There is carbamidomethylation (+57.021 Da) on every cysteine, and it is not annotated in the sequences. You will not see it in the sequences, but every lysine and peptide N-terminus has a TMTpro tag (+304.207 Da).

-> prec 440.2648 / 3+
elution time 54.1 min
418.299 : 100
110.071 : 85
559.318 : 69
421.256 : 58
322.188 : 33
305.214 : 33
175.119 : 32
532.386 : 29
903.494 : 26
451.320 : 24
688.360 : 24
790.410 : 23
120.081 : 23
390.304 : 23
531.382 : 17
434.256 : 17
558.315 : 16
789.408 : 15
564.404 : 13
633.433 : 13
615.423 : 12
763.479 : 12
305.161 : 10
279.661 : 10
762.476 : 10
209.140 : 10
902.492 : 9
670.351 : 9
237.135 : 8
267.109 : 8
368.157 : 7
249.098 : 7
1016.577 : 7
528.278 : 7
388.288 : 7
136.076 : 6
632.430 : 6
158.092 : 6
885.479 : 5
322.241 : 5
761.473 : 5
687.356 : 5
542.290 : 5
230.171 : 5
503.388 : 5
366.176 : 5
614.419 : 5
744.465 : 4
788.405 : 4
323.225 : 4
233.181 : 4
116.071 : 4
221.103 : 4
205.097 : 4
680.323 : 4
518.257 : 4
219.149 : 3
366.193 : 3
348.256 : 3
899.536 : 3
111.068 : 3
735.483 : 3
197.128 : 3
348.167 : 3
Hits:
* LLTEHVFR 99%
Elemental formula: C55[13C]7H100N14[15N]2O15 | Error: -0.3 ppm | Bonds covered: 7 of 7 | Protein: Reticulon-4 receptor-like 2 (Rtn4rl2, Q80WD1) | Residues: 193-200 | Organism: Rattus norvegicus | Order taken from the database: none
Fragment matches: 110.071 (imm. H), 120.081 (imm. F), 158.092 (y1-NH3), 175.119 (y1), 209.140 (int(HV-CO)), 237.135 (int(HV)), 249.098 (int(EH-H2O)), 267.109 (int(EH)), 279.661 (y4(2+)), 305.161 (y2-NH3), 305.214 (intact tag), 322.188 (y2), 348.167 (int(EHV-H2O)), 366.176 (int(EHV)), 368.157 (int(TEH)), 390.304 (a1), 418.299 (b1), 421.256 (y3), 434.256 (parent-H2O(3+)), 503.388 (a2), 531.382 (b2), 558.315 (y4), 614.419 (b3-H2O), 632.430 (b3), 687.356 (y5), 761.473 (b4), 788.405 (y6)

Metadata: The specimen is from Rattus norvegicus. The sample: material: hippocampus; time: aged (70 weeks old at start); tmt mix: ethanol gavage and water gavage rats; fraction: 13. enzyme=trypsin. What were the spectra measured on? Q Exactive HF.